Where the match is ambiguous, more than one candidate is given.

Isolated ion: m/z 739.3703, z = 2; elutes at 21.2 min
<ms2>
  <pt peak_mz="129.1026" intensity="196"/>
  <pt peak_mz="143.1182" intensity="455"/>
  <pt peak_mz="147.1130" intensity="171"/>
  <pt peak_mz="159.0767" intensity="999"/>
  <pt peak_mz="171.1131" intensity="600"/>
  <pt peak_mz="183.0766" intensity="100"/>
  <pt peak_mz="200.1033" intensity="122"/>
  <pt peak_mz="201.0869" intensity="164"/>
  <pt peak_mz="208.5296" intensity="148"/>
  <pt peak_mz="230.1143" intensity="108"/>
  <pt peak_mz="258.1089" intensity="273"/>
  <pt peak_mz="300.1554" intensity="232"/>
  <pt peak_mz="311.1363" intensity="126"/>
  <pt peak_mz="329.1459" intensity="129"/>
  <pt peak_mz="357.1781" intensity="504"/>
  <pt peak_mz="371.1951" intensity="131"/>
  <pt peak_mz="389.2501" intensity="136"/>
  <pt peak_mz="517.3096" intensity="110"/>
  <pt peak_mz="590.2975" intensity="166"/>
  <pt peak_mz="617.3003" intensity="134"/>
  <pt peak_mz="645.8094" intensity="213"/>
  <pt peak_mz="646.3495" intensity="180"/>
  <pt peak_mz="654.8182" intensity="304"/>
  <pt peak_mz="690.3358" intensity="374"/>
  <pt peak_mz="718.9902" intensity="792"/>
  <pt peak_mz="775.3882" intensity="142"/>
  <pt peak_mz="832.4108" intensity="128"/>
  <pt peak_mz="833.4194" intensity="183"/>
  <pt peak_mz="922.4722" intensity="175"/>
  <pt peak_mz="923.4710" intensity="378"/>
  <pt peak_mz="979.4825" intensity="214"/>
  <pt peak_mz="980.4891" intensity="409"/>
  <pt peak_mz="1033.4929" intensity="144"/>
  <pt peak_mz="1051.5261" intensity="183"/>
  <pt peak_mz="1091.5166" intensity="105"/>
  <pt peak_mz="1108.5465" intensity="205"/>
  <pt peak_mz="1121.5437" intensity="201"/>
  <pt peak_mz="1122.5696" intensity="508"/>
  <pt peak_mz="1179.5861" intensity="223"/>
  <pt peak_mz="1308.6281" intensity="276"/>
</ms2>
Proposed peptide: VAE(cam)AQFEEQNKK - more likely than not
Precursor neutral mass: 1476.726 Da
Peak labels:
- y1-H2O, 129.1026
- a2, 143.1182
- y1, 147.1130
- b2, 171.1131
- int(AE(cam)A-H2O), 311.1363
- int(AE(cam)A), 329.1459
- b3, 357.1781
- y3, 389.2501
- y4, 517.3096
- y10-NH3^2+, 645.8094
- y5, 646.3495
- y6, 775.3882
- y7, 922.4722
- y8-NH3, 1033.4929
- y9, 1121.5437

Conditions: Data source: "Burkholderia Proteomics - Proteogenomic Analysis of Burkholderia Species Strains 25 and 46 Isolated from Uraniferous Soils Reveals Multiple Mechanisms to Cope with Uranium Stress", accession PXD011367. The sample originates from Burkholderia sp. H5.7(2011). Sample details: strain: SRS-46; genome: SAMN08567954; material: cells; treatment: uranyl nitrate; dose: 1000 µM uranium; time: 1 day; medium: 4 M medium with 0.04% yeast extract. Protein cleavage by trypsin. Instrument for these spectra: Q Exactive.